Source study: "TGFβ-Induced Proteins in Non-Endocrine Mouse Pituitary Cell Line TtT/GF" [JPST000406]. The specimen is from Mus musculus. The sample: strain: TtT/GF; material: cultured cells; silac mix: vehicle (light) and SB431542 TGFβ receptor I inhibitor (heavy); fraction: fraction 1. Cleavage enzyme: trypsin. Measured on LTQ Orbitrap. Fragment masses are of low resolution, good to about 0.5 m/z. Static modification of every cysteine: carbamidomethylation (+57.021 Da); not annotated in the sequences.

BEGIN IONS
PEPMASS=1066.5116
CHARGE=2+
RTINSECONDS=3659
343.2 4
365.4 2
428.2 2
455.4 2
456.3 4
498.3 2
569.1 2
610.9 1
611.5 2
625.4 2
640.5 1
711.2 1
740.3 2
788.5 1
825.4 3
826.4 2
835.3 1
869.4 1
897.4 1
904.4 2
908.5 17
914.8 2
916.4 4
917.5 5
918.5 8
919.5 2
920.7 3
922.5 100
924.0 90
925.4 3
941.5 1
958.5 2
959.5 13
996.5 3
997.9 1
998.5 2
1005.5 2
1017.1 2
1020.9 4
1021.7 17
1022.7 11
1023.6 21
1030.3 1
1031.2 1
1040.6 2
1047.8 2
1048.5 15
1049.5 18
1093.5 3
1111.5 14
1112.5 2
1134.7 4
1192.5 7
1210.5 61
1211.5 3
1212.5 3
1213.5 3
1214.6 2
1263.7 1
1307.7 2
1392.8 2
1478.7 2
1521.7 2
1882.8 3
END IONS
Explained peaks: 825.4: y8, 922.5: y9 +P, 1021.7: y10 +V, 1134.7: y11 +I, 1392.8: y13 +EE, 924.0: y17++, 959.5: y18++ +A, 611.5: b6, 869.4: b8 +EE, 1111.5: b10 +EI, 1210.5: b11 +V, 1307.7: b12 +P, 1478.7: b14 +GN, 1882.8: b18, 1093.5: b10-H2O, 1192.5: b11-H2O, 826.4: y8 iso1, 1022.7: y10 iso1, 1112.5: b10 iso1, 1211.5: b11 iso1
Ranking:
1. DVAPPMEEEIVPGNDTTSPK[Label:13C(6)] - 99%
Mods: a heavy SILAC label on K20
Formula: C84[13C]6H144N22O35S
Calculated mass: 2131.0086 Da
Error: +0.0 ppm
Backbone bonds with an ion: 11 of 19
Observed mass: 2131.009 Da